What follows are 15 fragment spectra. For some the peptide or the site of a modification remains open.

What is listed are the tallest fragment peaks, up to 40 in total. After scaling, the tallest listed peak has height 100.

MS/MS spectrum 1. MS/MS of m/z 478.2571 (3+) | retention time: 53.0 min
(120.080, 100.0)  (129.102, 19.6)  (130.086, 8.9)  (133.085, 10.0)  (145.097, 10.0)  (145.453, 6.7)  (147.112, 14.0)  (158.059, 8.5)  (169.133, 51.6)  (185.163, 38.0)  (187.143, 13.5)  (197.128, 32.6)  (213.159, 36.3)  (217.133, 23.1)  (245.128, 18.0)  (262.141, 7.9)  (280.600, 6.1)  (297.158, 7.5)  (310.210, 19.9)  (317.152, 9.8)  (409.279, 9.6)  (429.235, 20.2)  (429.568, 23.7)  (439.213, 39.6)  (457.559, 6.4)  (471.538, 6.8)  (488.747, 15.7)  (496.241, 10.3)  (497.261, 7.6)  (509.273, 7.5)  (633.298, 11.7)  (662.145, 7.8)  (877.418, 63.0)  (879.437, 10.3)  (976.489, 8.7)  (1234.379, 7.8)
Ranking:
1. FPVLVPFHSFDK	confident
Assigned peaks: {"120.080": "imm F", "877.418": "y7", "169.133": "internal PV-CO", "439.213": "y7++", "185.163": "internal VL-CO", "213.159": "internal VL", "197.128": "internal PV", "429.568": "y11+++ 13C", "217.133": "a2", "429.235": "y11+++", "310.210": "internal PVL", "129.102": "y1-H2O", "245.128": "b2", "488.747": "y8++", "147.112": "y1", "633.298": "y5", "496.241": "y4", "317.152": "y5++", "409.279": "internal PVLV", "130.086": "y1-NH3", "976.489": "y8", "262.141": "y2"}

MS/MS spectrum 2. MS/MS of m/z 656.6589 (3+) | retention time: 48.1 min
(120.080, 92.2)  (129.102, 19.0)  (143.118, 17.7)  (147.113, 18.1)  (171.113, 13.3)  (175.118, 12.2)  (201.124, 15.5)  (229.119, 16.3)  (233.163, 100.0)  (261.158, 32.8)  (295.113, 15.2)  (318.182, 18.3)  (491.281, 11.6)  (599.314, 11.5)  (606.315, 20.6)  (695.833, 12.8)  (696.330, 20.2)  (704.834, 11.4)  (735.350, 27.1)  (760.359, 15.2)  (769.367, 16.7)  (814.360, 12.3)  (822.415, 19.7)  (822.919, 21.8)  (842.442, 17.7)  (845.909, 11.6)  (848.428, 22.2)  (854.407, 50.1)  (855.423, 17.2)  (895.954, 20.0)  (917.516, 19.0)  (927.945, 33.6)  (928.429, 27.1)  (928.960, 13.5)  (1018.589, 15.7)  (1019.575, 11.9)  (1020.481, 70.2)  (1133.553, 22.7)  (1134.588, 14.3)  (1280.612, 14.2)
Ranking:
1. IFGLEQM[Oxidation]LGDLEDDKTK	confident
Assigned peaks: {"233.163": "a2", "120.080": "imm F", "1020.481": "y9", "854.407": "y15++", "927.945": "y16++", "261.158": "b2", "735.350": "y6", "1133.553": "y10", "848.428": "y7", "606.315": "y5", "696.330": "y12-NH3++", "129.102": "y1-H2O", "318.182": "b3", "147.113": "y1", "143.118": "internal GL-CO", "769.367": "y13++", "229.119": "internal DL", "201.124": "internal DL-CO", "760.359": "y13-H2O++", "1280.612": "y11", "171.113": "internal GL", "695.833": "y12-H2O++", "845.909": "y15-NH3++", "491.281": "y4", "704.834": "y12++"}

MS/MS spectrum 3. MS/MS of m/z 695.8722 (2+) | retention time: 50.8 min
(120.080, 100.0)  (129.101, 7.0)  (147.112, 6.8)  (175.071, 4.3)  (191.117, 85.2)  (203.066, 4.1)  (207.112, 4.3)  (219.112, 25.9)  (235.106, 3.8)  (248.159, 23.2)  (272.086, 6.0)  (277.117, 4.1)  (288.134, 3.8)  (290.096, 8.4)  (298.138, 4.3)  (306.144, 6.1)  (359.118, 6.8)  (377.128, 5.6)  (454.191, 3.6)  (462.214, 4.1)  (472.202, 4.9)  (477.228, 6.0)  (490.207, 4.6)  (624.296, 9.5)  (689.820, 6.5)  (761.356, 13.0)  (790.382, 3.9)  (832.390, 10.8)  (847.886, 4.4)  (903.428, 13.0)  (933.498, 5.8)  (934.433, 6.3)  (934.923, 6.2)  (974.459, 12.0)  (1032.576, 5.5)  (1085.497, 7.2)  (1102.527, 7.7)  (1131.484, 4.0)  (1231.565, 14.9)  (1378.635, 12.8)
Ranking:
1. GMGIVYGLADGPLK	possible
Assigned peaks: {"129.101": "y1-H2O", "147.112": "y1", "933.498": "y9", "1032.576": "y10"}

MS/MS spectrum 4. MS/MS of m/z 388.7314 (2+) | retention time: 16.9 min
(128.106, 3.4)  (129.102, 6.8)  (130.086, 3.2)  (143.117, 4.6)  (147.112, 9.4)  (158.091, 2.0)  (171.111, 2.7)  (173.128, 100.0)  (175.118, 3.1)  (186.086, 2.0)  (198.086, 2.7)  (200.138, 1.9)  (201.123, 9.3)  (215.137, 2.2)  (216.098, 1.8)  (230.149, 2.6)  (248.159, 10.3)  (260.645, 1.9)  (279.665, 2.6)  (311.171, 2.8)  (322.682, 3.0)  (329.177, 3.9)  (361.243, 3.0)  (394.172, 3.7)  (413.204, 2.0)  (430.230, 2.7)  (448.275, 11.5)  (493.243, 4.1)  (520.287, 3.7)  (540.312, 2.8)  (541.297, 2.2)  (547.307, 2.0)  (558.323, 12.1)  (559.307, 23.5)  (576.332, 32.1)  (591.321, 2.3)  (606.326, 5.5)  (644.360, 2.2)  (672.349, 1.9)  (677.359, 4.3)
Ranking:
1. SIQSLTK	probable
Assigned peaks: {"173.128": "a2", "576.332": "y5", "559.307": "y5-NH3", "558.323": "y5-H2O", "448.275": "y4", "248.159": "y2", "147.112": "y1", "201.123": "b2", "129.102": "y1-H2O", "329.177": "b3", "130.086": "y1-NH3", "361.243": "y3", "311.171": "b3-H2O", "198.086": "internal QS-H2O", "430.230": "internal QSLT", "279.665": "y5-H2O++", "230.149": "y2-H2O", "215.137": "internal LT", "216.098": "internal QS"}

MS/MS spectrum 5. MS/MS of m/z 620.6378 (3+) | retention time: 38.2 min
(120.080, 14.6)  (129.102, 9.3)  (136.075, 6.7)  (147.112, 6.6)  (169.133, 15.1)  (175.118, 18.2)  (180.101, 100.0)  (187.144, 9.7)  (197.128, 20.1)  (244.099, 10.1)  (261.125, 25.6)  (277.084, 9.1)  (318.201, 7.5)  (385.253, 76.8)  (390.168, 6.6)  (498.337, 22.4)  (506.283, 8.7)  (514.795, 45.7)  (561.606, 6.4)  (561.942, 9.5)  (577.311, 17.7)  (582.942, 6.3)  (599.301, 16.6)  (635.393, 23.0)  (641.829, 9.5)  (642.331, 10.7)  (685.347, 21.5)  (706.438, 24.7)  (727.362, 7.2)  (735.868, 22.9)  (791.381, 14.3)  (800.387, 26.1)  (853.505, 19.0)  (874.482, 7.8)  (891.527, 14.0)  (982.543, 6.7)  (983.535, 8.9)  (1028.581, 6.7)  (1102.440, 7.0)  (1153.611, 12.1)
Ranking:
1. LM[Oxidation]ETSEGNEFAHIPLR	confident
Assigned peaks: {"385.253": "y3", "800.387": "y14++", "261.125": "b2", "706.438": "y6", "635.393": "y5", "735.868": "y13++", "498.337": "y4", "685.347": "y12++", "197.128": "b2-CH4SO", "853.505": "y7", "175.118": "y1", "577.311": "y10++", "599.301": "p-CH4SO+++", "120.080": "imm F", "791.381": "y14-H2O++", "1153.611": "y10", "642.331": "y11++ 13C", "641.829": "y11++", "277.084": "internal M[Oxidation]E", "318.201": "y5++", "727.362": "y13-NH3++", "982.543": "y8", "390.168": "b3", "582.942": "y15+++"}

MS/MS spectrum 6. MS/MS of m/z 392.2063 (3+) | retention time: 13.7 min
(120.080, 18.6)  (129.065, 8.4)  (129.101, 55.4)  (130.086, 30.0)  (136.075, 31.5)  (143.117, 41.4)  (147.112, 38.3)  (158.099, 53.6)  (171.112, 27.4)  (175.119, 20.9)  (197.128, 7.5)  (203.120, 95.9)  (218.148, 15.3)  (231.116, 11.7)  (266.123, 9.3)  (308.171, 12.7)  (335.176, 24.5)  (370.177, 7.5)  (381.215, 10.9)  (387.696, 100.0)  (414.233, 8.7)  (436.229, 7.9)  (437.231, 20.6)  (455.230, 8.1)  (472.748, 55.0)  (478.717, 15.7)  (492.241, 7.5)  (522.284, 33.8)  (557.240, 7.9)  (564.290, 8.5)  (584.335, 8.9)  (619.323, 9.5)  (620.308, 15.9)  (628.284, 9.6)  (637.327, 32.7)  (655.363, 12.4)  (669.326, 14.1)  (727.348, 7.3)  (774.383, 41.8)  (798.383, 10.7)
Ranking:
1. MVAVHQQYAK	confident
Assigned peaks: {"387.696": "y6++", "203.120": "a2", "129.101": "y1-H2O", "472.748": "y8++", "774.383": "y6", "143.117": "internal VA-CO", "147.112": "y1", "522.284": "y9++", "637.327": "y5", "136.075": "imm Y", "130.086": "y1-NH3", "171.112": "internal VA", "437.231": "y7++", "620.308": "y5-NH3", "218.148": "y2", "308.171": "internal AVH", "231.116": "b2", "381.215": "y3", "266.123": "internal HQ", "436.229": "internal AVHQ", "557.240": "internal HQQY", "492.241": "y4-NH3"}

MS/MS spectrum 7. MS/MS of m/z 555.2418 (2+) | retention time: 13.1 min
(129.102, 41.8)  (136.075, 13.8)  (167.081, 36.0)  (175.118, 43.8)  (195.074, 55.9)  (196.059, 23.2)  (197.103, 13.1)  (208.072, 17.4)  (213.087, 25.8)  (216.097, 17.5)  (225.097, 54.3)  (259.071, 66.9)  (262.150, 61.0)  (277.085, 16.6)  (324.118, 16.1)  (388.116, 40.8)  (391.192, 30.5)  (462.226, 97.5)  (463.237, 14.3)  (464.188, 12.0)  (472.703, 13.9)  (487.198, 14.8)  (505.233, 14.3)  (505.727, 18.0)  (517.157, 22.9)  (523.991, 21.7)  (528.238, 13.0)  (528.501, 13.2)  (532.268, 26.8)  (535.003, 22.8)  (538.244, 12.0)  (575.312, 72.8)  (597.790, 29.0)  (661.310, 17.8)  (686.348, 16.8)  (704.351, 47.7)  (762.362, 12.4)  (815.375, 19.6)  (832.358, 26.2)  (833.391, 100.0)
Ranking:
1. EM[Oxidation]EELAESR	confident
Assigned peaks: {"833.391": "y7", "462.226": "y4", "575.312": "y5", "259.071": "b2-H2O", "262.150": "y2", "704.351": "y6", "175.118": "y1", "388.116": "b3-H2O", "391.192": "y3", "213.087": "b2-CH4SO", "517.157": "b4-H2O", "815.375": "y7-H2O", "686.348": "y6-H2O", "277.085": "b2"}

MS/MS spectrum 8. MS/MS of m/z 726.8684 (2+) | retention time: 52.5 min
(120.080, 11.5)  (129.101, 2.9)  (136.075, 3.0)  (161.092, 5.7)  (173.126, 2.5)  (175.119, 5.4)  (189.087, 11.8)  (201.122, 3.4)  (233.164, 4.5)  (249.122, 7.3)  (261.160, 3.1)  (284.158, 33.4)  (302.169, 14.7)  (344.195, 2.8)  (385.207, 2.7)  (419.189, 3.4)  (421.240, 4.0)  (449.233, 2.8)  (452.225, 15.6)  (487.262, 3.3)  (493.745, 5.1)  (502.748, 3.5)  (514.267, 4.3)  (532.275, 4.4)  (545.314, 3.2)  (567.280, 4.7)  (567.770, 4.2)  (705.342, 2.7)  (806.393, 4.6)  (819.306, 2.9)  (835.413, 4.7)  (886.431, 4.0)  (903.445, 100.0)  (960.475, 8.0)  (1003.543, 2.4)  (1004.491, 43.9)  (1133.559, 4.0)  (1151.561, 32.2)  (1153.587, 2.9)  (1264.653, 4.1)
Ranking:
1. TSLFTPTC[Carbamidomethyl]AWIR	confident
Assigned peaks: {"903.445": "y7", "1004.491": "y8", "284.158": "b3-H2O", "1151.561": "y9", "452.225": "y7++", "302.169": "b3", "189.087": "b2", "120.080": "imm F", "249.122": "internal FT", "161.092": "a2", "175.119": "y1", "493.745": "y8-H2O++", "567.280": "y9-H2O++", "806.393": "y6", "233.164": "internal LF-CO", "532.275": "b5-H2O", "567.770": "y9-NH3++", "1264.653": "y10", "886.431": "y7-NH3", "1133.559": "y9-H2O", "421.240": "a4", "502.748": "y8++", "201.122": "internal SL", "545.314": "y4", "261.160": "internal LF", "449.233": "b4", "705.342": "y5", "173.126": "internal SL-CO"}

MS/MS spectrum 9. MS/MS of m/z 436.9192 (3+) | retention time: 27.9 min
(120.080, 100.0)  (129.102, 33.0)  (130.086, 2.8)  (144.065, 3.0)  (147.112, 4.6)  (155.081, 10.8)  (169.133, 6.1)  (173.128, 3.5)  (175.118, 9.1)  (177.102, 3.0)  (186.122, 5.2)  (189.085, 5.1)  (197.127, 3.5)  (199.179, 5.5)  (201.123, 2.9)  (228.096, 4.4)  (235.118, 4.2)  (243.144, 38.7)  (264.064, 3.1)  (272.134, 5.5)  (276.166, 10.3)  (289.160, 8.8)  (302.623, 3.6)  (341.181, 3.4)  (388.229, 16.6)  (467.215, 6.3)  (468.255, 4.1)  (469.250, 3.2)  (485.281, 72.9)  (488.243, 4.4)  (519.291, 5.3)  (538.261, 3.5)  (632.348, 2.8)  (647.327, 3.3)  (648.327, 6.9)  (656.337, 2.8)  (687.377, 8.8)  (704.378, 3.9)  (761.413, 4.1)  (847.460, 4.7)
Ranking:
1. VKPHFVLPDTR	probable
Assigned peaks: {"120.080": "imm F", "276.166": "y2", "175.118": "y1", "847.460": "y7", "488.243": "y4"}

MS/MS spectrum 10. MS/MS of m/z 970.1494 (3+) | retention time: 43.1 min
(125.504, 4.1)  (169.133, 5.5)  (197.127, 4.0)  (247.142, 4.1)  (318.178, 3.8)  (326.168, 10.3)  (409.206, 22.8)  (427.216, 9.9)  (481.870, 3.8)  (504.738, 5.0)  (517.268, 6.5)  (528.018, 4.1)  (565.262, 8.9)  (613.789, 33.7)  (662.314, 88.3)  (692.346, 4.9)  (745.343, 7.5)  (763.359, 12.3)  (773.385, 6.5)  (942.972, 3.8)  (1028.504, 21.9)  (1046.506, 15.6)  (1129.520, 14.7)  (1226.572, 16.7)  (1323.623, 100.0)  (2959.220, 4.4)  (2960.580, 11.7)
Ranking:
1. FVATTGDAPSVPVETLPPPGSDQQPGTSR	probable
Assigned peaks: {"1323.623": "y13", "662.314": "y13++", "613.789": "y12++", "1028.504": "b11-H2O", "1226.572": "y12", "1046.506": "b11", "1129.520": "y11", "763.359": "b8", "326.168": "internal PVE", "427.216": "internal PVET", "565.262": "y11++", "745.343": "b8-H2O", "517.268": "y5", "773.385": "y7", "169.133": "internal VP-CO", "247.142": "b2", "197.127": "internal VP", "318.178": "b3"}

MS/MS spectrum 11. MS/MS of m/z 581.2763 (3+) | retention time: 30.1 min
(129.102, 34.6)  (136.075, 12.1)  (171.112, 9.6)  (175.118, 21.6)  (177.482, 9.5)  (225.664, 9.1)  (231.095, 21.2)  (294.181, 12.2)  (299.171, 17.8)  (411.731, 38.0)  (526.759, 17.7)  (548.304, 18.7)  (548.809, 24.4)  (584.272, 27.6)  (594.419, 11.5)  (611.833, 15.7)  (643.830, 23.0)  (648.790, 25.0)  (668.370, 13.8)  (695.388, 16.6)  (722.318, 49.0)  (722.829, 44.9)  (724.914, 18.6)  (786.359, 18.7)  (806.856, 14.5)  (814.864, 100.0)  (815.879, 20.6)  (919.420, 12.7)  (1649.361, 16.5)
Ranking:
1. IGQFEDDDYRSQLR	confident
Assigned peaks: {"814.864": "y13++", "722.318": "y11++", "411.731": "y6++", "584.272": "y9++", "648.790": "y10++", "175.118": "y1", "786.359": "y12++", "299.171": "b3", "526.759": "y8++", "136.075": "imm Y", "171.112": "b2"}

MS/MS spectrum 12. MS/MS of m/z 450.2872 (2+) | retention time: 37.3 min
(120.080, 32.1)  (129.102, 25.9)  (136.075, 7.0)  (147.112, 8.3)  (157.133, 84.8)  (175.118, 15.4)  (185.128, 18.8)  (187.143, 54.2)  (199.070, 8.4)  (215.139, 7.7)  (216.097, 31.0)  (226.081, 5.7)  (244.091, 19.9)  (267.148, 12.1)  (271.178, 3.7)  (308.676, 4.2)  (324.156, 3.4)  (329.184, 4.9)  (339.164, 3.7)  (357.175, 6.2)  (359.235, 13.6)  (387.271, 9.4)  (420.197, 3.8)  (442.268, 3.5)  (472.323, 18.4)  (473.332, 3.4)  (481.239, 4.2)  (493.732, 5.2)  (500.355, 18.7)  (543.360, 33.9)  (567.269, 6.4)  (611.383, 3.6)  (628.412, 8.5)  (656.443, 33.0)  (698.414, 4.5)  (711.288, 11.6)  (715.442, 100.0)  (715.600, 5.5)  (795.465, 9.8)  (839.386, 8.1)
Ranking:
1. AISQLLVR	confident
Assigned peaks: {"715.442": "y6", "157.133": "a2", "185.128": "b2", "500.355": "y4", "175.118": "y1", "387.271": "y3", "628.412": "y5", "329.184": "internal ISQ", "698.414": "y6-NH3", "611.383": "y5-NH3"}

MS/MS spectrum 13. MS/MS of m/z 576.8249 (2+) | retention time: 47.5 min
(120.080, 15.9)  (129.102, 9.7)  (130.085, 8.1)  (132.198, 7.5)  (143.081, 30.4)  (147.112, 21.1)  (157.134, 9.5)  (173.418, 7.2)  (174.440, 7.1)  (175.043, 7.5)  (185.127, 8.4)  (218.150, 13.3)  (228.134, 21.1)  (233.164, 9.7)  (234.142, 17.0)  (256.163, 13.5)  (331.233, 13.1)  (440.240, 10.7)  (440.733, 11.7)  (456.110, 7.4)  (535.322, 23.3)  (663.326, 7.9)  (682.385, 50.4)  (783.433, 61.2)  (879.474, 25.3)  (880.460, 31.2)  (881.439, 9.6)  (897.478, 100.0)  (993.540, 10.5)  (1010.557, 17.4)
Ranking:
1. AAINTFGFIAK	confident
Assigned peaks: {"897.478": "y8", "783.433": "y7", "682.385": "y6", "880.460": "y8-NH3", "143.081": "b2", "879.474": "y8-H2O", "535.322": "y5", "228.134": "internal IN", "147.112": "y1", "1010.557": "y9", "120.080": "imm F", "256.163": "b3", "218.150": "y2", "331.233": "y3", "440.733": "y8-NH3++", "440.240": "y8-H2O++", "993.540": "y9-NH3", "129.102": "y1-H2O", "157.134": "internal AI-CO", "185.127": "internal AI", "130.085": "y1-NH3"}

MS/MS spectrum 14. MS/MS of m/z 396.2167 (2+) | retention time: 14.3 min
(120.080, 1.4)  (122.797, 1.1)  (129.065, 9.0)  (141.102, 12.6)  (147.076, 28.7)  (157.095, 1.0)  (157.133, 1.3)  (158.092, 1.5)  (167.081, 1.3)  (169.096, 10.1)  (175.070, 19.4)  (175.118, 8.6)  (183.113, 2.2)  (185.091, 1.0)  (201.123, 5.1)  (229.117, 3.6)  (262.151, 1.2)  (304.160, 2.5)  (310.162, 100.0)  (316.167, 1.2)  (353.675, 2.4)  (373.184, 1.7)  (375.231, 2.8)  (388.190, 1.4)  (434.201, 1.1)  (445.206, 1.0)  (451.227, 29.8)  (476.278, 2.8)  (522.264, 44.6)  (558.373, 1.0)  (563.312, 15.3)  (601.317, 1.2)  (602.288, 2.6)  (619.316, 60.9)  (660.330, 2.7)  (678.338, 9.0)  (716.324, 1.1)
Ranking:
1. LDSTLSR	probable
Assigned peaks: {"563.312": "y5", "678.338": "y6", "175.118": "y1", "201.123": "a2", "229.117": "b2", "476.278": "y4", "375.231": "y3", "660.330": "y6-H2O", "158.092": "y1-NH3", "262.151": "y2"}

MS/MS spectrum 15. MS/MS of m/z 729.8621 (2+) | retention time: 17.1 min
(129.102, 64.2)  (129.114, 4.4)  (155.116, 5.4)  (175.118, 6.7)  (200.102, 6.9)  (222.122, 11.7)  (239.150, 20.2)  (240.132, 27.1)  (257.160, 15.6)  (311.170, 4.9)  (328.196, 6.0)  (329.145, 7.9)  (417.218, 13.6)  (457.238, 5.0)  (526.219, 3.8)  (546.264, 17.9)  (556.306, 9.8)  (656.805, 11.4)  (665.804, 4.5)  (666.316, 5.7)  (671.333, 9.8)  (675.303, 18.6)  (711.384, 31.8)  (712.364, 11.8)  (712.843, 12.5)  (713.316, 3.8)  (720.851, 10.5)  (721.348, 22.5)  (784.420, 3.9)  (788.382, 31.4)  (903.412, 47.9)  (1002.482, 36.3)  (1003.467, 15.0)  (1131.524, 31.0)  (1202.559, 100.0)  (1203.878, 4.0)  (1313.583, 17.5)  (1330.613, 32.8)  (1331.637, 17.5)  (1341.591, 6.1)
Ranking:
1. KQAEVDLEEANGR	confident
Assigned peaks: {"1202.559": "y11", "903.412": "y8", "1002.482": "y9", "1330.613": "y12", "788.382": "y7", "1131.524": "y10", "240.132": "b2-NH3", "721.348": "p-NH3++", "239.150": "b2-H2O", "675.303": "y6", "546.264": "y5", "1313.583": "y12-NH3", "257.160": "b2", "417.218": "y4", "656.805": "y12-H2O++", "720.851": "p-H2O++", "671.333": "b6", "556.306": "b5", "329.145": "internal QAE", "200.102": "internal QA", "175.118": "y1", "328.196": "b3", "457.238": "b4", "311.170": "b3-NH3", "129.114": "imm R", "784.420": "b7"}

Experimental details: Species sampled: Caenorhabditis elegans. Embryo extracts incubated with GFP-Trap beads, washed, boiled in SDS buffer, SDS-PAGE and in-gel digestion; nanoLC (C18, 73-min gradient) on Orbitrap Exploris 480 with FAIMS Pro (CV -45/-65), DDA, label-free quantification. The sample was digested using trypsin. Fragment spectra were generated by HCD and measured on Orbitrap Exploris 480.